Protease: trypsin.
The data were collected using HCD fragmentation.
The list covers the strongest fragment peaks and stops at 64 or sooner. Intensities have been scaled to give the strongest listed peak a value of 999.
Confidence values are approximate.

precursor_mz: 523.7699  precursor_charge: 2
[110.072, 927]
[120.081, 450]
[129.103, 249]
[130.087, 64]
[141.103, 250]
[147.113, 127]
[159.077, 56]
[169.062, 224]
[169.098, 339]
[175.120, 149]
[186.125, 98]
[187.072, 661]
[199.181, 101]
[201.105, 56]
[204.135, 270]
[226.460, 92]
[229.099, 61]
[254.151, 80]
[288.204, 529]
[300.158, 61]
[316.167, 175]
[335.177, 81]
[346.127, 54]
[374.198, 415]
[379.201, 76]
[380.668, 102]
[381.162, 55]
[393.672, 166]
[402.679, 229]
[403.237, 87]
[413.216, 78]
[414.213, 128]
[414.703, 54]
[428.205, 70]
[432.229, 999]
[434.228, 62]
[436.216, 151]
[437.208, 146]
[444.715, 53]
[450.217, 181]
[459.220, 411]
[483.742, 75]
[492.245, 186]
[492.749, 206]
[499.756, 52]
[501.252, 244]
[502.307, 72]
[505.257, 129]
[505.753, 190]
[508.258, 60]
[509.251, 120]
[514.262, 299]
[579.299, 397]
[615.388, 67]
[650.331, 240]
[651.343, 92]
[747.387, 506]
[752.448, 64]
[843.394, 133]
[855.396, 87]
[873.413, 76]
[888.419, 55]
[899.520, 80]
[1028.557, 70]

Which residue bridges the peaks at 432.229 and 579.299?
The gap amounts to 147.070; the matching residue is phenylalanine (F) at residue mass 147.068.

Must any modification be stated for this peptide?
Nope.

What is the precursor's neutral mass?
The m/z less the proton mass (1.00728), all multiplied by 2, is 1045.525 Da.

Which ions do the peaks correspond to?
147.113 = y1 +K; 204.135 = y2 +G; 335.177 = y3 +M; 432.229 = y4 +P; 579.299 = y5 +F; 650.331 = y6 +A; 747.387 = y7 +P; 374.198 = y7^2+; 187.072 = b2 +EG; 300.158 = b3 +L; 129.103 = y1-H2O; 130.087 = y1-NH3; 186.125 = y2-H2O; 169.062 = b2-H2O; 379.201 = b4-H2O; 159.077 = a2; 316.167 = int. PAF; 120.081 = immonium F

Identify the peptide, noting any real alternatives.
1) EGLPAFPMGK: very strong

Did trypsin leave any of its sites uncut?
No, none.